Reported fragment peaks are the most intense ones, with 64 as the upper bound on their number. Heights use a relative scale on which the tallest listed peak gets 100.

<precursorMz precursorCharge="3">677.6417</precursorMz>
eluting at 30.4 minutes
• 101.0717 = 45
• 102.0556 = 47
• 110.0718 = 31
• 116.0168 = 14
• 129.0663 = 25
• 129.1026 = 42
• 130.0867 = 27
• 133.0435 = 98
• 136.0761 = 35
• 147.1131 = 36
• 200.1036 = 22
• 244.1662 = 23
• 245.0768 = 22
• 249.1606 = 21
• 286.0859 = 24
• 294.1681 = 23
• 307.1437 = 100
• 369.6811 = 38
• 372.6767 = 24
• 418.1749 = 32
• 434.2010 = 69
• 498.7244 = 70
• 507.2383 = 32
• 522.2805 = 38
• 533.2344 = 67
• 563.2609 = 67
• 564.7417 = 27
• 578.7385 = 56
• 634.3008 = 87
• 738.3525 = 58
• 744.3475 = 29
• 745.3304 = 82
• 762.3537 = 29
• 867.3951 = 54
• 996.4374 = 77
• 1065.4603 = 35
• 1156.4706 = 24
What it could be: no reliable match
Precursor neutral mass: 2029.903 Da

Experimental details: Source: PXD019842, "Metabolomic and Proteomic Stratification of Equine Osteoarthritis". The analysed material came from Equus caballus. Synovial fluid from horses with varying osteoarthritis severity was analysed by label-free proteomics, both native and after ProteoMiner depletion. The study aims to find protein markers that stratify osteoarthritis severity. The sample: material: synovial fluid; extract: ProteoMiner depleted. Proteolytic enzyme: trypsin. The experiment used Q Exactive as its mass spectrometer.